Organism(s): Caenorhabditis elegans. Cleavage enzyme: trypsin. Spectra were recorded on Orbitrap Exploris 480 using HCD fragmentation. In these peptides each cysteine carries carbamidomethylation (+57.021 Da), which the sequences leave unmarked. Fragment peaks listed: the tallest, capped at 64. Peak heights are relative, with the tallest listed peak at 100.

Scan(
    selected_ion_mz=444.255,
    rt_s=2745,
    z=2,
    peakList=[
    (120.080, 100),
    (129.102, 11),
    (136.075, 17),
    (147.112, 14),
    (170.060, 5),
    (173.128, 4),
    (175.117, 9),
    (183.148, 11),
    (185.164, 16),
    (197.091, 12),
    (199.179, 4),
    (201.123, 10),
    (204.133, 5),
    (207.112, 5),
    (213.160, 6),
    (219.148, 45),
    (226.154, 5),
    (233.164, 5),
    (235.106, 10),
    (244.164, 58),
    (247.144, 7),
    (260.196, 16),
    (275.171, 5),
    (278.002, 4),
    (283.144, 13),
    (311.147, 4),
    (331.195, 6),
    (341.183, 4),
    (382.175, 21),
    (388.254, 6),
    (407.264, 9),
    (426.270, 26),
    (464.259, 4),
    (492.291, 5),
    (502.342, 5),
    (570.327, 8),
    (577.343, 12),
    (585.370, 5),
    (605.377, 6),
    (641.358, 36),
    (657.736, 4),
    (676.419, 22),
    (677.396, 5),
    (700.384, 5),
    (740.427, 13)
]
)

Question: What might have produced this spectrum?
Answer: FVAYFLK, 0.99

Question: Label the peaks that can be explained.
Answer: 120.080 (imm(F)), 219.148 (a2), 641.358 (y5), 382.175 (int. AYF), 136.075 (imm(Y)), 260.196 (y2), 147.112 (y1), 740.427 (y6), 129.102 (y1-H2O), 235.106 (int. AY), 407.264 (y3), 570.327 (y4), 247.144 (b2), 207.112 (int. AY-CO)

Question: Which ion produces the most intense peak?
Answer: Ion imm(F) is the peak at m/z 120.080: the immonium ion of phenylalanine.